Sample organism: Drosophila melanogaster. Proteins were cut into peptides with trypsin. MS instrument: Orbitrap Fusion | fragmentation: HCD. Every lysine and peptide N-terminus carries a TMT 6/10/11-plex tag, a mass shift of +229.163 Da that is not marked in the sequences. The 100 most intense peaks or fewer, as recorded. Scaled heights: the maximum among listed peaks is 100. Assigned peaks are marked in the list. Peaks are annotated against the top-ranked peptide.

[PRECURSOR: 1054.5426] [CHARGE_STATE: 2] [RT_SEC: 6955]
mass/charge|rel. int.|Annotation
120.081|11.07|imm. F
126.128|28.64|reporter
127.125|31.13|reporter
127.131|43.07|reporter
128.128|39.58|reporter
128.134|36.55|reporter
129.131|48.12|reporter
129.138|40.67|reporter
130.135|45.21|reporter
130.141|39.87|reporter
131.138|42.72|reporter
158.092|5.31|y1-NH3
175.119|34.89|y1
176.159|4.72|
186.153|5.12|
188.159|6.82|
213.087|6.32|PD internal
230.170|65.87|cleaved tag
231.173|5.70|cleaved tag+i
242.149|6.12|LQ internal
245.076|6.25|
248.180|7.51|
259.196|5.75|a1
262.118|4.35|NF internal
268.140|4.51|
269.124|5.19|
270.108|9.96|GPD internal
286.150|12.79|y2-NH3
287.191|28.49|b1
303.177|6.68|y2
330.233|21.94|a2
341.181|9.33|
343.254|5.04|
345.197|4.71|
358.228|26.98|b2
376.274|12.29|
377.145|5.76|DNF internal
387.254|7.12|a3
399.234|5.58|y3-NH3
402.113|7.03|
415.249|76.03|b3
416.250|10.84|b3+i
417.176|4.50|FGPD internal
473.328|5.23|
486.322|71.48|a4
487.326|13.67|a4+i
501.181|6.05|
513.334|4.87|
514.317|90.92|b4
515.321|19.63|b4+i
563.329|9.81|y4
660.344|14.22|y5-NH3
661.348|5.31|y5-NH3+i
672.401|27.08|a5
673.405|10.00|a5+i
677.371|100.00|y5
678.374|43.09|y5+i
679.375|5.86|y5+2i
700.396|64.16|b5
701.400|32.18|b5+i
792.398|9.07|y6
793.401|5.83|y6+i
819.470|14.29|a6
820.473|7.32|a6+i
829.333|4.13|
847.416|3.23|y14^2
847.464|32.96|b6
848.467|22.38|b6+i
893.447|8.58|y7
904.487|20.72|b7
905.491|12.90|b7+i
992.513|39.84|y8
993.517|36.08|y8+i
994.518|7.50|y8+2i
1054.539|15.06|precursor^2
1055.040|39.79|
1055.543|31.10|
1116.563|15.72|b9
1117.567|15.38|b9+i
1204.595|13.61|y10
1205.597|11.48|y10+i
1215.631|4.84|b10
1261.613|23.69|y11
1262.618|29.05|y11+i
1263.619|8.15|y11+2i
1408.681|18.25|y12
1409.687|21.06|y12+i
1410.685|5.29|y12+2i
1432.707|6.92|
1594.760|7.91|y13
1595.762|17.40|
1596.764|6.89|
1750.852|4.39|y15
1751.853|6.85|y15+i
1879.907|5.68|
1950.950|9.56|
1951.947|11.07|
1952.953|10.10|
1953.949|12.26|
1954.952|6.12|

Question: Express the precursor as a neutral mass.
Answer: With 1.00728 as the proton mass, (m/z − 1.00728) × 2 = 2107.071 Da.

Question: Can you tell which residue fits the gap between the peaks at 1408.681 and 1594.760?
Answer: Taking the difference yields 186.079, in agreement with tryptophan (W), residue mass 186.079.

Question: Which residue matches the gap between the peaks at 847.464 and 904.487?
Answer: Observed 57.023, residue mass 57.021, matched to glycine (G).

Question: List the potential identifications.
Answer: GAGVWFGPDVTDNFLQR
Posterior probability: 99%

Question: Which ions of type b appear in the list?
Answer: b1, b2, b3, b4, b5, b6, b7, b9 and b10.

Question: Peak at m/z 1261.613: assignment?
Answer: Ion: y11. m/z: 1261.613. Corresponds to the last 11 residues (GPDVTDNFLQR), charge 1+.